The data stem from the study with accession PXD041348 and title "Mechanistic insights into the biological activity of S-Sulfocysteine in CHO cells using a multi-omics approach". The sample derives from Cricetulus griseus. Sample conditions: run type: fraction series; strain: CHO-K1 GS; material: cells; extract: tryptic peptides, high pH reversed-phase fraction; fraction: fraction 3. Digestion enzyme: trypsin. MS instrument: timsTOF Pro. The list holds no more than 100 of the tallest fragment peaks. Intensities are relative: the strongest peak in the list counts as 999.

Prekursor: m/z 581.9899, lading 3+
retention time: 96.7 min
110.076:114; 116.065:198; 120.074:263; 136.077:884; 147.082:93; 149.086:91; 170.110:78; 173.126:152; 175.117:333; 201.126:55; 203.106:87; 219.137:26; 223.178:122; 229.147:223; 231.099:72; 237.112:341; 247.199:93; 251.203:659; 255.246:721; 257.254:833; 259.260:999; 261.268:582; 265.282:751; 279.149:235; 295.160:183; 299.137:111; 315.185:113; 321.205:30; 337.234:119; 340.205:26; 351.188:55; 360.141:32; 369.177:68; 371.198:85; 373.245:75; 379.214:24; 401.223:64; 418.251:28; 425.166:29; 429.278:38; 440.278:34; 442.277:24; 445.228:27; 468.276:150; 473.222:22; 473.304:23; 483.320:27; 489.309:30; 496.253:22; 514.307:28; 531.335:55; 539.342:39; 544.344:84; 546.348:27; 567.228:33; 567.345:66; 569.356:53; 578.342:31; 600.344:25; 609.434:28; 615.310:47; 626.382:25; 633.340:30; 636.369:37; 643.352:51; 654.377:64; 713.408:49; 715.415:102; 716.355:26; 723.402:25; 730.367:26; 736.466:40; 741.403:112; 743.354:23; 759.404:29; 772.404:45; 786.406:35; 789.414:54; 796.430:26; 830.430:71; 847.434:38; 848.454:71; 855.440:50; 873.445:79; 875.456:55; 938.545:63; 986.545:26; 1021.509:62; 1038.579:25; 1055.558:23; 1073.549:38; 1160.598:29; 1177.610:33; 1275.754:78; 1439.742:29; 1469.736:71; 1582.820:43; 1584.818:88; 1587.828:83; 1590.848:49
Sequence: (+304.21)-YVSSLTEEISRR (prob. 0.99)
Formula: C69[13C]7H127N19[15N]2O25; Mass error: -0.5 ppm; Share of listed intensity explained: 19%; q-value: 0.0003; Observed mass: 1742.948 Da; Residues the ladder does not order: L5-T6, S10-R11
Peak annotations: 136.077 -> Y immonium | 175.117 -> y1 | 401.223 -> y3-NH3 | 418.251 -> y3 | 440.278 -> a1 | 468.276 -> b1 | 514.307 -> y4-NH3 | 531.335 -> y4 | 539.342 -> a2 | 567.345 -> b2 | 626.382 -> a3 | 636.369 -> b3-H2O | 643.352 -> y5-NH3 | 654.377 -> b3 | 713.408 -> a4 | 723.402 -> b4-H2O | 741.403 -> b4 | 789.414 -> y6 | 873.445 -> y7-NH3 | 1073.549 -> y9-NH3 | 1160.598 -> y10-NH3 | 1177.610 -> y10